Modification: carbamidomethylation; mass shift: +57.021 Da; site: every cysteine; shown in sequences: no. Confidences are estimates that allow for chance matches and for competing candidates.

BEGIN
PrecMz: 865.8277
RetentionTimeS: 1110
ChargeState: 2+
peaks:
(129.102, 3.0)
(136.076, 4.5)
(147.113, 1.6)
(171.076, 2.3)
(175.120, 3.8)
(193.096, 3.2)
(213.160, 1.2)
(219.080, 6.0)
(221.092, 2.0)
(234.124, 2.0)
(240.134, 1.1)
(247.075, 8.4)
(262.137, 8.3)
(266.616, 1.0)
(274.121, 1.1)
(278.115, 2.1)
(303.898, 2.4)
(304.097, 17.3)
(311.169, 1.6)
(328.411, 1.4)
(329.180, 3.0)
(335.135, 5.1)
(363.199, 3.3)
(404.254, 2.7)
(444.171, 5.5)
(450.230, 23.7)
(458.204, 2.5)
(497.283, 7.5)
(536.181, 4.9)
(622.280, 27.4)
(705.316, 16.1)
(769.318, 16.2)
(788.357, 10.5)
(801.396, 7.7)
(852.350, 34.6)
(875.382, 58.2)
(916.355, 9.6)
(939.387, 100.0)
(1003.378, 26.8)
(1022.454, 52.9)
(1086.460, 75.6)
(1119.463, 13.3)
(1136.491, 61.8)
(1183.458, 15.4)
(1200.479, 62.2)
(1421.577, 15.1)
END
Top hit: DMGYNFSM[Oxidation]M[Oxidation]GDSTSR [confident]
Modifications: oxidation on M8 and oxidation on M9 | Calculated mass: 1729.6382 Da | Precursor error: +1.5 ppm | Explained intensity: 51% | Bonds covered: 9 of 14 | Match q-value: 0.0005 | Source protein: H(+)-transporting two-sector ATPase (PPAR00522_LOCUS7494, A0A6U0VAK8) | Location: 330-344 | Residues the ladder does not order: D1-M2, Y4-F6, G10-D11, T13-S14
Peaks accounted for: y1+ +R (175.120) | y3+ +TS (363.199) | y4+ +S (450.230) | y6+ +GD (622.280) | y7+ +M[Oxidation] (769.318) | y8+ +M[Oxidation] (916.355) | y9+ +S (1003.378) | b2+ +DM (247.075) | b3+ +G (304.097) | y7-CH4SO+ (705.316) | y8-CH4SO+ (852.350) | y9-CH4SO+ (939.387) | y10-CH4SO+ (1086.460) | a2+ (219.080) | immonium Y (136.076)

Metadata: Source species: Polytomella sp. SAG 198.80. The sample: strain: SAG 198.80; material: cells; medium: HAP medium with acetate (1 gC/L); time: exponential growth phase. Digestion of the proteins employed trypsin. The peptides were measured on Q Exactive HF.